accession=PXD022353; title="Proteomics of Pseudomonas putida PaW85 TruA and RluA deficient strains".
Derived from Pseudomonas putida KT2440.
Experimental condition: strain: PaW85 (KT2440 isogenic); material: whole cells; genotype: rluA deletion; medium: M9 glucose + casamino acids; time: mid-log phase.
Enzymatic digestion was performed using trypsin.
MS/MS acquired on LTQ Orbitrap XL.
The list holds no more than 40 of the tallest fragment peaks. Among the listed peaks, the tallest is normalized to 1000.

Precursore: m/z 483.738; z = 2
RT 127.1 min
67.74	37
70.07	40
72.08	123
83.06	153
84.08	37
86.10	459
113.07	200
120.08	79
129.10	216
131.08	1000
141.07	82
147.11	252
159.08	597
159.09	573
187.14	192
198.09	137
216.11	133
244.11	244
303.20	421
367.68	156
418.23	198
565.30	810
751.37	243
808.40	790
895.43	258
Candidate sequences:
#1 ASGWFDGVK: 99%
Mods: none
Formula: C45H63N11O13
Calculated monoisotopic mass: 965.4607 Da
Intensity explained: 85%
Bonds covered: 7 of 8
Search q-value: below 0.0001
Species: Pseudomonas putida
Ion assignments:
67.74	37 "?"
70.07	40 "?"
72.08	123 "immonium V"
83.06	153 "?"
84.08	37 "immonium K-NH3"
86.10	459 "?"
113.07	200 "?"
120.08	79 "immonium F"
129.10	216 "y1-H2O"
131.08	1000 "a2"
141.07	82 "b2-H2O"
147.11	252 "y1"
159.08	597 "b2"
159.09	573 "immonium W"
187.14	192 "?"
198.09	137 "b3-H2O"
216.11	133 "int GW-CO"
244.11	244 "int GW"
303.20	421 "y3"
367.68	156 "y6-NH3(2+)"
418.23	198 "y4"
565.30	810 "y5"
751.37	243 "y6"
808.40	790 "y7"
895.43	258 "y8"